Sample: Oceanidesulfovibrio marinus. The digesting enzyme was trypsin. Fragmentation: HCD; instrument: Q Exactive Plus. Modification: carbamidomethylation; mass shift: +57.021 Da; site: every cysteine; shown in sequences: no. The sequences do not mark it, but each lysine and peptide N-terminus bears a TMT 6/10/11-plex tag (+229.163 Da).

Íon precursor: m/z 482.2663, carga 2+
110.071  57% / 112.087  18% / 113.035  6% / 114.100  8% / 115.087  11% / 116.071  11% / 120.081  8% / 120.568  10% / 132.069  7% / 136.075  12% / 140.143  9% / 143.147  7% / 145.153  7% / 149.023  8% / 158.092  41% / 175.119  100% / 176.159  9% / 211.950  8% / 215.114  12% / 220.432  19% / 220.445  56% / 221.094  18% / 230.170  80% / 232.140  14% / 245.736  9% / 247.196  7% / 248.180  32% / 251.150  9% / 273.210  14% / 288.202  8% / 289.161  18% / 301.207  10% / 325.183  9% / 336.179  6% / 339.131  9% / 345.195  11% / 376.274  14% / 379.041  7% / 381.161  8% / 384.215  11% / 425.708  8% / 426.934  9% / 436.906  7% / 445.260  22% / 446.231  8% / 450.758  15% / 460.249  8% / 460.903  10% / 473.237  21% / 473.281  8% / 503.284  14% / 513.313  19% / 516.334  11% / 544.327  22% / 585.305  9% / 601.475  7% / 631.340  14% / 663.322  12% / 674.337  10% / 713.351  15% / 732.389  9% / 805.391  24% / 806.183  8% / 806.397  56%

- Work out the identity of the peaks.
  y1+ +R: 175.12
y2+ +G: 232.14
y6+: 663.32
b1+ +A: 301.21
b3+ +AM: 503.28
b4+ +Q: 631.34
b5+ +T: 732.39
y1-NH3+: 158.09
y2-NH3+: 215.11
a1+: 273.21
immonium R-NH3: 112.09
whole tag: 230.17

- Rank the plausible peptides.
  AAMQTGR
Probability correct: 0.90
Other candidates: none

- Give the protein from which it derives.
  Arylsulfatase (E8L03_07205, A0ABX6NNJ0), residues 83 to 89; the same sequence is also encoded elsewhere (other genes: 1).

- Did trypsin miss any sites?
  No missed cleavages.

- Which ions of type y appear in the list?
  y1, y2 and y6.

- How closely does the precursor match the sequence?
  The calculated m/z comes out at 482.2658, for an error of +1.0 ppm.